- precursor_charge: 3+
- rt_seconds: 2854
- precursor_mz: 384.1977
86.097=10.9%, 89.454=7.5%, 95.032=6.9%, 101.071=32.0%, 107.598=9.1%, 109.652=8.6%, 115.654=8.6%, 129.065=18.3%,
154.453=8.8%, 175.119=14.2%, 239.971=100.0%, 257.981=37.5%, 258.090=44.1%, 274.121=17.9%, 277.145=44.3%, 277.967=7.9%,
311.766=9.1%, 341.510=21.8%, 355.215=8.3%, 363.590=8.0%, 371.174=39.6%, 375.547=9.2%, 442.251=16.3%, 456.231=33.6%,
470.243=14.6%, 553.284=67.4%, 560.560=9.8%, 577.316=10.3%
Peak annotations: 175.119 -> y_1, 456.231 -> y_4, 553.284 -> y_5, 277.145 -> y_5++, 341.510 -> y_9+++, 129.065 -> b_2, 101.071 -> a_2, 371.174 -> int. PC(+57.02)L, 470.243 -> int. PC(+57.02)LV, 86.097 -> Imm-L/I
Potential peptides:
1. GAPC(+57.02)LVPGSHR - good
Elemental formula: C48H79N17O14S
Monoisotopic mass: 1149.5713 Da
Precursor mass error: -0.0 ppm
Matched intensity: 48%
Bonds covered: 4 of 10
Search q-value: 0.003
Observed mass: 1149.571 Da

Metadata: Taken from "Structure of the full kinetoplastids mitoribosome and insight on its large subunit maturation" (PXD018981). The study's record names Leishmania tarentolae and Trypanosoma cruzi cruzi. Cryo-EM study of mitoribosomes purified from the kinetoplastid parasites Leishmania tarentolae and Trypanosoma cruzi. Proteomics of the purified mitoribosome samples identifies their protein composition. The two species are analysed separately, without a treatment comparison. Proteins were digested with trypsin. Instrument used: Q Exactive.